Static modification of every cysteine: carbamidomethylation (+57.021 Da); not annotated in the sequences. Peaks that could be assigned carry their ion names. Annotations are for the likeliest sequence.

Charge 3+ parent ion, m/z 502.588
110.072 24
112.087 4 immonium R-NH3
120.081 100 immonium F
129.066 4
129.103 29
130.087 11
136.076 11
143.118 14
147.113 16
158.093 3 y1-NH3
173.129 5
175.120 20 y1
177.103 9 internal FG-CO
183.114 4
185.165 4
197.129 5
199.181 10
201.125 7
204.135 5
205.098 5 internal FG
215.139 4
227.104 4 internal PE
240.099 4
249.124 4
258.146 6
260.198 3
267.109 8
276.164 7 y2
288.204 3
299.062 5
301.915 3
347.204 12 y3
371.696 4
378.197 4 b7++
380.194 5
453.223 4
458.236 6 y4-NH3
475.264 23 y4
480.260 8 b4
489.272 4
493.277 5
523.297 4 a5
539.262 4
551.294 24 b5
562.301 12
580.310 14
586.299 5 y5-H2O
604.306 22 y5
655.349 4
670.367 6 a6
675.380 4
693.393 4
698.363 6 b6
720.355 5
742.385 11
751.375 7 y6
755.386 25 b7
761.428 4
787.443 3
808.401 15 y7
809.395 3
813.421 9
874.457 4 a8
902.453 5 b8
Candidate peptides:
#1 RPPEAFGFEQATR | near certain
Molecular formula: C67H100N20O20
Calculated monoisotopic mass: 1504.7423 Da
Share of listed intensity explained: 53%
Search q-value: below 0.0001
Protein's organism: Homo sapiens
Residues the ladder does not order: R1-E4
Probably mixed in: HELLSLASSNHLGK [z=3] - y1 (147.113), y2 (204.135), b2 (267.109), b3 (380.194), b4 (493.277), b5 (580.310), y6 (655.349), b6 (693.393), y7 (742.385), y8 (813.421)

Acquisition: In terms of species, the sample is from Homo sapiens. Recorded for this sample: time: 1 h; method: label-free. The protein sample was treated with trypsin for digestion. The data were collected using HCD fragmentation.